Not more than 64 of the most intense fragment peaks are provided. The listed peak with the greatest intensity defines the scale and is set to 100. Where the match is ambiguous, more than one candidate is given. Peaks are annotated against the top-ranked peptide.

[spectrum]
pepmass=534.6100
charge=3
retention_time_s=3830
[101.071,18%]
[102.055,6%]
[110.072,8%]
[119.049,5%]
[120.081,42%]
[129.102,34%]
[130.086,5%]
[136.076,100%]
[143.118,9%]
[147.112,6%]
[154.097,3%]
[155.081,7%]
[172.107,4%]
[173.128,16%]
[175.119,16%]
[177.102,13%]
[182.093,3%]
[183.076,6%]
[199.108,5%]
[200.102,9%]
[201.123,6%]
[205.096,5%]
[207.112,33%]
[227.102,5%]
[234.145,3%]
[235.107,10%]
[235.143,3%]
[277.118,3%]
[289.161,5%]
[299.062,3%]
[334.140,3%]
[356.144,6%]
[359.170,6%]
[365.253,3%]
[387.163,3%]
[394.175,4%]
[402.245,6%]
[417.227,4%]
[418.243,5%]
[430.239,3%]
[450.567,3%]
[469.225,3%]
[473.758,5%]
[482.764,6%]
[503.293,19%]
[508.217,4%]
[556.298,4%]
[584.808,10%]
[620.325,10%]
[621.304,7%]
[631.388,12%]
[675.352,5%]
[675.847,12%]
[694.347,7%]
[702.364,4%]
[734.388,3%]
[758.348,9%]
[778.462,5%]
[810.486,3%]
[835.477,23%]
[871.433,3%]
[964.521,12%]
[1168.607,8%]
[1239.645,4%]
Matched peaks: {"175.119": "y1 +R", "289.161": "y2 +N", "402.245": "y3 +L", "503.293": "y4 +T", "631.388": "y5 +K", "778.462": "y6 +F", "835.477": "y7 +G", "418.243": "y7++", "964.521": "y8 +E", "482.764": "y8++", "556.298": "y9++ +F", "1168.607": "y10 +G", "584.808": "y10++", "1239.645": "y11 +A", "620.325": "y11++", "235.107": "b2 +YA", "473.758": "y8-H2O++", "675.352": "y12-H2O++", "675.847": "y12-NH3++", "207.112": "a2", "172.107": "internal AQ-CO", "177.102": "internal GF-CO", "200.102": "internal AQ", "205.096": "internal GF", "277.118": "internal FE", "334.140": "internal GFE", "101.071": "imm. Q", "102.055": "imm. E", "120.081": "imm. F", "136.076": "imm. Y"}
Call: YAQAGFEGFKTLNR
Conf.: near certain, 99%
Not ruled out: none in contention
Modified residues: none; Formula: C73H108N20O21; Theoretical neutral mass: 1600.7998 Da; Precursor mass error: +5.2 ppm; Protein's organism: Homo sapiens; Precursor neutral mass: 1600.808 Da

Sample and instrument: This one is from Homo sapiens. The sample: material: peripheral blood mononuclear cells; treatment: inflammatory stimulation; extract: nuclear proteins; method: Q Exactive LC-MS/MS. Proteolysis: trypsin. Method used for fragmentation: HCD.